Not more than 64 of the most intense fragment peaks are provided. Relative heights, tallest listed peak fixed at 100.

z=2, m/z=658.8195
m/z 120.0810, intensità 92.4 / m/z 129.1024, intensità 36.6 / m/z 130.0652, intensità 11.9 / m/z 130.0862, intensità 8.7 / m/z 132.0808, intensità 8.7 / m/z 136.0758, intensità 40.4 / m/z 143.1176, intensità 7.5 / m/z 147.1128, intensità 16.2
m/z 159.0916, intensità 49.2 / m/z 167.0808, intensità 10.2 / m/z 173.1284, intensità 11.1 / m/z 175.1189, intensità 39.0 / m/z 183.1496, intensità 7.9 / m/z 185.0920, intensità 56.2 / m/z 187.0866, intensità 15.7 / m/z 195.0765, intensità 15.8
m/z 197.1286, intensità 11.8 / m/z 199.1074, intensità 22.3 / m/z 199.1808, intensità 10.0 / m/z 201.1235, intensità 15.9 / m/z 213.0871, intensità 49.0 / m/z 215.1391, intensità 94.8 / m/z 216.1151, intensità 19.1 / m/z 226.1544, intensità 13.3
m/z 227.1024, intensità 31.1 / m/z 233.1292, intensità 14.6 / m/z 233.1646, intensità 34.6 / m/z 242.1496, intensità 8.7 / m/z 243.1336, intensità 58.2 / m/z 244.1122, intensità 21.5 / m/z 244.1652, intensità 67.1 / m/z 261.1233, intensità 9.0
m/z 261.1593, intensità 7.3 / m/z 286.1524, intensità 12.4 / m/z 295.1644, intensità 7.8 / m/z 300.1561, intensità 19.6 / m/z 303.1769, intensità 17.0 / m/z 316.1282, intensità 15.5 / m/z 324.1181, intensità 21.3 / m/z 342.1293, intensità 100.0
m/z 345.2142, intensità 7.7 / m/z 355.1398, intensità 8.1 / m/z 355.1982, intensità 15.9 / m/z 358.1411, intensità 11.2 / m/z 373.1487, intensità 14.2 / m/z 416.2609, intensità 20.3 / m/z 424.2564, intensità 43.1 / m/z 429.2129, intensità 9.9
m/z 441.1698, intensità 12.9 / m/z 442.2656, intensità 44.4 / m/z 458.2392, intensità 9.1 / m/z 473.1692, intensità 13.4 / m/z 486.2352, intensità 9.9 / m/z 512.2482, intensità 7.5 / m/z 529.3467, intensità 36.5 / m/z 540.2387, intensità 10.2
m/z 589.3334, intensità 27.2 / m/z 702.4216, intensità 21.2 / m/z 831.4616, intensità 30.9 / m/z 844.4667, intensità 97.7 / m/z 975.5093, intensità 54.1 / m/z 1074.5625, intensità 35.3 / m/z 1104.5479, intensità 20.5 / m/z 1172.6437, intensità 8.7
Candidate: DPEMWELLQR [very strong]
PTMs: none | Calculated mass: 1315.6231 Da | Mass error: +1.0 ppm | Share of listed intensity explained: 37% | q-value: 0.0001 | Protein match: Serine hydroxymethyltransferase, mitochondrial (Shmt2, Q9CZN7) | Position in protein: 53-62 | Residues the ladder does not order: D1-P2, W5-E6
Explained peaks: b3 342.1293 | y6 844.4667 | a2 185.0920 | y7 975.5093 | imm. W 159.0916 | b2 213.0871 | y1 175.1189 | y4 529.3467 | b3-H2O 324.1181 | y8 1104.5479 | y3 416.2609 | y2 303.1769 | b2-H2O 195.0765 | b4 473.1692 | y2-NH3 286.1524 | int. PEM 358.1411 | int. WEL 429.2129

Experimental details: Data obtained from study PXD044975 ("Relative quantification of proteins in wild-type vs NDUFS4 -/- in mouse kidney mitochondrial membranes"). In terms of species, the sample is from Mus musculus. The sample: material: kidney mitochondrial membranes; genotype: Ndufs4 knockout (-/-); health: Leigh syndrome model; time: age 4-5 weeks. Enzymatic digestion was performed using trypsin. Peptides were fragmented with HCD and the spectra were recorded on Q Exactive HF.